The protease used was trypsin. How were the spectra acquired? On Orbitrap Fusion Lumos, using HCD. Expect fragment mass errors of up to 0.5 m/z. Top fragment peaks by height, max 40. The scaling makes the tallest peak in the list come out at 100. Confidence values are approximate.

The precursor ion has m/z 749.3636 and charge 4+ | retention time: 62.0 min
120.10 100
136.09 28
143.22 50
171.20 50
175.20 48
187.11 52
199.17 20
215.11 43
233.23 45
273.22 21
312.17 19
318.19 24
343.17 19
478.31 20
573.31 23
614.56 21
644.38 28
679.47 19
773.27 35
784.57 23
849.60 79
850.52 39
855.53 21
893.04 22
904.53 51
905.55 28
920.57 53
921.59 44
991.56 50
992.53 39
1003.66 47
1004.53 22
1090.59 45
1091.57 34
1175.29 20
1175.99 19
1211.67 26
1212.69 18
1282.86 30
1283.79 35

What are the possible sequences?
{"VAFINTGFLDRTGDEMHSVMEAGPMLR": 0.99}

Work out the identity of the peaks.
120.10 [immonium F], 143.22 [a2], 171.20 [b2], 175.20 [y1], 273.22 [b5(2+)], 318.19 [b3], 573.31 [y5], 614.56 [y11(2+)], 644.38 [y6], 773.27 [y7], 784.57 [b21(3+)], 855.53 [y23(3+)], 904.53 [y8], 905.55 [y8 iso1], 1003.66 [y9], 1004.53 [y9 iso1], 1090.59 [y10], 1091.57 [y10 iso1], 1175.29 [y21(2+)], 1175.99 [b21(2+)], 1211.67 [b22(2+)], 1282.86 [y23(2+)]

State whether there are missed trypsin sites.
The count is 1, after R11.

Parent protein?
Malate synthase G (glcB, P37330), residues 446 to 472.

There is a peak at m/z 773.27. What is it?
Peak m/z 773.27 -> y7: the last 7 residues (EAGPMLR), charge 1+.